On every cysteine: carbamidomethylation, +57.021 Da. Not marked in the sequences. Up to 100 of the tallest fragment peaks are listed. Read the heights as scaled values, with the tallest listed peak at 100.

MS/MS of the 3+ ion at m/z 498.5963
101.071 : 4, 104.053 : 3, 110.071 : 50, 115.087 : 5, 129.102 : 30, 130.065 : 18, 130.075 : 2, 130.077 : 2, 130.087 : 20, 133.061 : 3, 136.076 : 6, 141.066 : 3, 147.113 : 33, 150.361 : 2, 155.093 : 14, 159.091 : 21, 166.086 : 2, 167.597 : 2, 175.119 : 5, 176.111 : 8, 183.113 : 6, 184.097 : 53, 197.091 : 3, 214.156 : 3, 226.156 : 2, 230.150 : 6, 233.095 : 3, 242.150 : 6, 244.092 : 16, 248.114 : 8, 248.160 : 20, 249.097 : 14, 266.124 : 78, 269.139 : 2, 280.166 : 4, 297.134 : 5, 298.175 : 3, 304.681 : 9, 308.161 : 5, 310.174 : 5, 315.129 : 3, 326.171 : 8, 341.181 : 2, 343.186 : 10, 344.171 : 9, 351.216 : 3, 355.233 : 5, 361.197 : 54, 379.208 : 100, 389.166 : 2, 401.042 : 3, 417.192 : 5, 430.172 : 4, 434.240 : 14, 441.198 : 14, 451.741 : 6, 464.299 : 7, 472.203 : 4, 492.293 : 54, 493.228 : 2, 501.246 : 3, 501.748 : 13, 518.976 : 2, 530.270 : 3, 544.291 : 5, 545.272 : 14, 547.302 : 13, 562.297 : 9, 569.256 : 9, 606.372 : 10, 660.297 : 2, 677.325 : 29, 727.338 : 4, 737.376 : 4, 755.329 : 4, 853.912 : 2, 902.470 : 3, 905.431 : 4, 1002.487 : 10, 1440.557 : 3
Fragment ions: 101.07 = imm(Q) | 110.07 = imm(H) | 129.10 = y1-H2O | 130.09 = y1-NH3 | 147.11 = y1 | 159.09 = imm(W) | 214.16 = int QI-CO | 230.15 = y2-H2O | 242.15 = int QI | 244.09 = int DQ | 248.11 = b2-H2O | 248.16 = y2 | 249.10 = b2-NH3 | 266.12 = b2 | 298.18 = int PK(+100.02)-CO | 326.17 = int PK(+100.02) | 351.22 = a3 | 355.23 = int QIL | 361.20 = b3-H2O | 379.21 = b3 | 430.17 = int DQW | 434.24 = y3 | 441.20 = int PK(+100.02)D | 464.30 = a4 | 472.20 = int K(+100.02)DQ | 492.29 = b4 | 501.75 = y7^2 | 544.29 = y4-H2O | 545.27 = y4-NH3 | 562.30 = y4 | 569.26 = int PK(+100.02)DQ | 660.30 = y5-NH3 | 677.33 = y5 | 905.43 = y6 | 1002.49 = y7
Putative peptide: HQILPK(+100.02)DQWTK (0.99)
Elemental formula: C68H104N18O20; Cleavages seen: 9 of 10; Source protein: Cytochrome b-c1 complex subunit 7 (Uqcrb, Q9D855); Residues: 73-83; Stretches of unproven order: H1-Q2

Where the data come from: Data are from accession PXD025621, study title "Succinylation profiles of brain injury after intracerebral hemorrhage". The sample under study is from Mus musculus. The protease used was trypsin. The instrument in this experiment was Q Exactive HF; ions were fragmented by HCD.